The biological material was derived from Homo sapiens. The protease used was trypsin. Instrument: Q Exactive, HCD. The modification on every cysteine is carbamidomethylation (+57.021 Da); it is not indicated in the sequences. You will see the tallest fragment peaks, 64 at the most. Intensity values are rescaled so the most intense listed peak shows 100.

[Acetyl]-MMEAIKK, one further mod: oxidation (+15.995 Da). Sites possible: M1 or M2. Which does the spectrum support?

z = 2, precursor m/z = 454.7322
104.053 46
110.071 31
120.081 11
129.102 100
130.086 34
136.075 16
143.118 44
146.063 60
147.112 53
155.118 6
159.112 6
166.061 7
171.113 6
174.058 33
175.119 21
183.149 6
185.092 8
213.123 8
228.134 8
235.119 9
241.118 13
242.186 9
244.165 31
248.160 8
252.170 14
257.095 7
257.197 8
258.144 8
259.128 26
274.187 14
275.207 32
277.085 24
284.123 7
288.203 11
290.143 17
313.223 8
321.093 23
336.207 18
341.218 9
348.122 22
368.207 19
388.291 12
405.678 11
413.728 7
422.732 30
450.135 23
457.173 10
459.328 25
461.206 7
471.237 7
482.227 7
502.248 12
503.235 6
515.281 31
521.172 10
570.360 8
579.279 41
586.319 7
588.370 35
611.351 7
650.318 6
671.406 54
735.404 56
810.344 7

M2 fits b1 at 174.058, y6²⁺ at 368.207 and y6 at 735.404; the alternative, M1, fails to. Position of the modification: M2. Written out: [Acetyl]-MM[Oxidation]EAIKK.

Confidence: 99%
Ion assignments:
m/z 104.05: immonium M
m/z 129.10: y1-H2O
m/z 130.09: y1-NH3
m/z 146.06: a1
m/z 147.11: y1
m/z 174.06: b1
m/z 257.10: b2-CH4SO
m/z 257.20: y2-H2O
m/z 275.21: y2
m/z 313.22: int(AIK)
m/z 321.09: b2
m/z 336.21: y6-CH4SO²⁺
m/z 348.12: int(M[Oxidation]EA)
m/z 368.21: y6²⁺
m/z 388.29: y3
m/z 422.73: prec-CH4SO²⁺
m/z 450.14: b3
m/z 457.17: b4-CH4SO
m/z 459.33: y4
m/z 461.21: int(M[Oxidation]EAI)
m/z 521.17: b4
m/z 570.36: y5-H2O
m/z 588.37: y5
m/z 671.41: y6-CH4SO
m/z 735.40: y6